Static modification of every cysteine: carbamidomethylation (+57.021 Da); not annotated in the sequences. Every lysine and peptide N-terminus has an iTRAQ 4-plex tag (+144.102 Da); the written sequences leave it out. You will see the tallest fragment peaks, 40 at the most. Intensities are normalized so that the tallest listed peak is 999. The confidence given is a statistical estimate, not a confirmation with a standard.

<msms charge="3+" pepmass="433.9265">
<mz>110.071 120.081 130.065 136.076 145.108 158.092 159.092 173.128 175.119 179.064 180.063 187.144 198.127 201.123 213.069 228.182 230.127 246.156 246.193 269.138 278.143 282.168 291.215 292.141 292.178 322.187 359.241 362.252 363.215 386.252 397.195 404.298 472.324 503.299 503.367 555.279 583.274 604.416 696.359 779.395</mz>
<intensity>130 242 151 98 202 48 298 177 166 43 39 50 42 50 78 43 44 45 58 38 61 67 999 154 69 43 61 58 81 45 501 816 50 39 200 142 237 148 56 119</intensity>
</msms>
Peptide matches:
  HDWLTVLK: 0.99
Theoretical neutral mass: 1298.7590 Da | Precursor error: -1.1 ppm | Cleavages seen: 7 of 7 | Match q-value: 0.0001 | From protein: Predicted gene, 61592 (Gm61592, A0ABA7IW14) | Precursor neutral mass: 1298.758 Da
Matched peaks: {"110.071": "imm. H", "145.108": "whole tag", "159.092": "imm. W", "173.128": "int(TV-CO)", "201.123": "int(TV)", "282.168": "b1", "291.215": "y1", "292.141": "b3^2", "397.195": "b2", "404.298": "y2", "503.367": "y3", "555.279": "a3", "583.274": "b3", "604.416": "y4", "696.359": "b4", "779.395": "b5-H2O"}

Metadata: The sample comes from Mus musculus. Recorded for this sample: material: sperm; itraq mix: Cmtm4 knockout and wild type. Digestion was done with trypsin. Analysis was carried out on Q Exactive.